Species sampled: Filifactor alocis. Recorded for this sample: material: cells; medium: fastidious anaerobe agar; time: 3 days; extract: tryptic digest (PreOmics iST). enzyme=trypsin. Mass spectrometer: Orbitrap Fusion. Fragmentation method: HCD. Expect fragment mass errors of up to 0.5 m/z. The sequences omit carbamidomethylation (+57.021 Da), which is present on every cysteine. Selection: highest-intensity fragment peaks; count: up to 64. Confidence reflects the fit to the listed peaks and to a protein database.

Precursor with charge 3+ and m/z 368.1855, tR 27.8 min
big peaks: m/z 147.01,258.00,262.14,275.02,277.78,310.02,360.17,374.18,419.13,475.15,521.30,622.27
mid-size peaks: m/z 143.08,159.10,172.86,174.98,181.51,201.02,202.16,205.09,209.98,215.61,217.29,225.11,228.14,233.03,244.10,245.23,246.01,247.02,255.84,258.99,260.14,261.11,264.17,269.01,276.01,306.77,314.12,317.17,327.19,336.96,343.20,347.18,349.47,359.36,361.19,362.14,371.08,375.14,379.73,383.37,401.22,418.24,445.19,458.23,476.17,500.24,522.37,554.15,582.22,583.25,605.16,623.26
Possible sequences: {"HHSGYFGGLK": "99%"}
PTMs: none | Theoretical neutral mass: 1101.5356 Da | Mass error: -0.8 ppm | Matched intensity: 34% | Bond coverage: 8 of 9 | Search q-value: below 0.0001 | Source protein: Large ribosomal subunit protein uL13 (rplM, D6GR79) | Taxon: Filifactor alocis
Ion assignments: 374.18: y4 | 147.01: y1 | 275.02: b2 | 419.13: b4 | 521.30: y5 | 375.14: y4 M+1 | 260.14: y2 | 181.51: b3^2 | 582.22: b5 | 317.17: y3 | 371.08: y7^2 | 522.37: y5 M+1